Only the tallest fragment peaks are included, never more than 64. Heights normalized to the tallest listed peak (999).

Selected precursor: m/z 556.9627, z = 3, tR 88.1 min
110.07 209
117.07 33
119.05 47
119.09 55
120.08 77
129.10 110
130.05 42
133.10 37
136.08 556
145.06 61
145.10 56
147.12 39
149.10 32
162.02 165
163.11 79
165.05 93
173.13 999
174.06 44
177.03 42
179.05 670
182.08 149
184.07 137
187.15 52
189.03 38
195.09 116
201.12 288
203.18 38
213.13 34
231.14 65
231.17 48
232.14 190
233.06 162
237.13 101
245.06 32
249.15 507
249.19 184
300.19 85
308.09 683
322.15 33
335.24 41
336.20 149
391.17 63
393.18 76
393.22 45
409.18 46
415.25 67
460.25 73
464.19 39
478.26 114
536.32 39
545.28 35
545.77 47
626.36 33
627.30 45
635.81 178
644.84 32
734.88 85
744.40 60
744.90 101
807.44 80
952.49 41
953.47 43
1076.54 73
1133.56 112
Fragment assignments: 182.08 [y1 +Y], 807.44 [y6], 1076.54 [y9 +PGD], 1133.56 [y10 +G], 635.81 [y11(2+) +H], 734.88 [y13(2+) +VV], 201.12 [b2 +SL], 300.19 [b3 +V], 536.32 [b5 +VH], 744.40 [b14(2+)], 627.30 [y11-NH3(2+)], 173.13 [a2], 336.20 [internal VVH], 393.22 [internal VVHG], 110.07 [H immonium], 136.08 [Y immonium]
Putative peptide: SLVVHGPGDIRLENY
Probability: 99%
Lower-ranked matches: none close
Modified residues: none
Calculated mass: 1667.8631 Da
Matched intensity: 39%
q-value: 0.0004
Protein: Sorbitol dehydrogenase (Sord, Q64442)
Position in protein: 11-25
Measured neutral mass: 1667.866 Da

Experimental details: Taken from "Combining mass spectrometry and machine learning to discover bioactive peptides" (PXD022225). The biological material was derived from Mus musculus. The samples were not digested with a protease. Method used for fragmentation: HCD.